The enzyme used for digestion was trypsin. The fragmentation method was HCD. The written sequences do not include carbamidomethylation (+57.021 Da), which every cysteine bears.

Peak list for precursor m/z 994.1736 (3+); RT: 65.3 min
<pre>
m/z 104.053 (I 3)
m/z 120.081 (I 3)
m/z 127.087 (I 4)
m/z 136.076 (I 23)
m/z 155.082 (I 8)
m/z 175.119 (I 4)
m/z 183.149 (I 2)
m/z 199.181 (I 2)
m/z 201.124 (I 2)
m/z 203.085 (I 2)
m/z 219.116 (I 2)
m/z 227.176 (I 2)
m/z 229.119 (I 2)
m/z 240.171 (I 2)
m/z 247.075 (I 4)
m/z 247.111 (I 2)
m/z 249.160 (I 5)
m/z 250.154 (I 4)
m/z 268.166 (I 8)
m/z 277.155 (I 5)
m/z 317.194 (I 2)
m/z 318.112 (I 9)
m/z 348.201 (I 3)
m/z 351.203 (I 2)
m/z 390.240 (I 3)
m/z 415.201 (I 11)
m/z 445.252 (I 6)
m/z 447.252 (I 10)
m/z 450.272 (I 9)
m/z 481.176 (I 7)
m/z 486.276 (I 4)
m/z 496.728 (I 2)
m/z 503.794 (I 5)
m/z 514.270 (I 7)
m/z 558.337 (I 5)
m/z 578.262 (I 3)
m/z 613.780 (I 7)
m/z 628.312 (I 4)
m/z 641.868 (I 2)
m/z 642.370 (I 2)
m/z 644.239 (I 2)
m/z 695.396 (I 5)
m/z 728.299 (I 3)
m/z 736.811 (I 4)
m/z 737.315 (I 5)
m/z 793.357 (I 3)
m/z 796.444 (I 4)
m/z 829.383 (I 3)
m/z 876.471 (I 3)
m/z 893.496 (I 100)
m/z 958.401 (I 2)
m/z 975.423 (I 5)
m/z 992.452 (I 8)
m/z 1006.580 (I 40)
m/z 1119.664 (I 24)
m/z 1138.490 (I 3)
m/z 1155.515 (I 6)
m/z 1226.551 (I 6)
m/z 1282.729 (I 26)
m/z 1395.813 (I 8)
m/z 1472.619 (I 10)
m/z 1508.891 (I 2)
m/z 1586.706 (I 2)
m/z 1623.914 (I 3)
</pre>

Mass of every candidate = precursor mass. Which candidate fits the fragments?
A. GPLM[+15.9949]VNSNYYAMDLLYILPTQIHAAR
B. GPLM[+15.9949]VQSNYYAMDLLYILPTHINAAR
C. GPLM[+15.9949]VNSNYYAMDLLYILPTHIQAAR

The answer is C.

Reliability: 95%
Fragment assignments:
Imm-M	104.05
a2+	127.09
Imm-Y	136.08
b2+	155.08
y1+	175.12
internal LL-CO	199.18
internal DL-CO	201.12
internal AM	203.09
internal M[+15.9949]V-CO	219.12
internal LL	227.18
internal DL	229.12
a3+	240.17
internal MD	247.08
internal M[+15.9949]V	247.11
internal LY-CO	249.16
b3-H2O+	250.15
b3+	268.17
internal LY	277.16
y3+	317.19
internal AMD	318.11
y6++	348.20
b4-CH4SO+	351.20
internal LLY	390.24
b4+	415.20
y4+	445.25
y8++	447.25
b5-CH4SO+	450.27
internal YAMD	481.18
a5+	486.28
y9++	503.79
b5+	514.27
y5+	558.34
b6+	628.31
y11++	641.87
y11++ isotope	642.37
y6+	695.40
y7+	796.44
b8+	829.38
y8-NH3+	876.47
y8+	893.50
b9-NH3+	975.42
b9+	992.45
y9+	1006.58
y10+	1119.66
b10-NH3+	1138.49
b10+	1155.52
b11+	1226.55
y11+	1282.73
y12+	1395.81
b13+	1472.62
y13+	1508.89
y14+	1623.91